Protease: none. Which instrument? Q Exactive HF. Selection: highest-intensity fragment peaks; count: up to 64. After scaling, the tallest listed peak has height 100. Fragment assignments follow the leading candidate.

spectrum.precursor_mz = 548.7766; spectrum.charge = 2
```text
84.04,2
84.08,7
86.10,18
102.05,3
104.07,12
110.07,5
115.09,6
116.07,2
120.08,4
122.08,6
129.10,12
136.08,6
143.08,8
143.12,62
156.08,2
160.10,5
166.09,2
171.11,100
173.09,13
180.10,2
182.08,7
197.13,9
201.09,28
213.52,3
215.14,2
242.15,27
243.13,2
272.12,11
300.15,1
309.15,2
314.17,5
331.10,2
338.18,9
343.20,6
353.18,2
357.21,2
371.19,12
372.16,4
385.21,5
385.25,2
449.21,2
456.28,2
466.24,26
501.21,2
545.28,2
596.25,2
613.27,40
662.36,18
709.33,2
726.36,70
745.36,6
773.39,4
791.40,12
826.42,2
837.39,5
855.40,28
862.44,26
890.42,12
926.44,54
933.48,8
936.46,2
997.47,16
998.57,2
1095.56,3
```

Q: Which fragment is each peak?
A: E-H2O immonium at 84.04; L/I immonium at 86.10; E immonium at 102.05; int(AA-CO) at 115.09; Y immonium at 136.08; int(AA) at 143.08; a2 at 143.12; b2 at 171.11; int(AE-CO) at 173.09; y1 at 182.08; int(AE) at 201.09; int(EI-CO) at 215.14; b3 at 242.15; int(EI) at 243.13; int(AAE) at 272.12; int(AEI) at 314.17; y2 at 338.18; a4 at 343.20; b4-H2O at 353.18; b4 at 371.19; int(AAEI) at 385.21; y3-NH3 at 449.21; y3 at 466.24; int(IM[Oxidation]QR) at 545.28; y4-NH3 at 596.25; y4 at 613.27; y5-CH4SO at 662.36; y5-NH3 at 709.33; y5 at 726.36; y6-CH4SO at 791.40; y6-H2O at 837.39; y6 at 855.40; y7-CH4SO at 862.44; y7 at 926.44; y8-CH4SO at 933.48; y8 at 997.47

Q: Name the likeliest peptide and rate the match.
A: VAAEIM[Oxidation]QRY
Match confidence: 0.99
Lower-ranked matches: none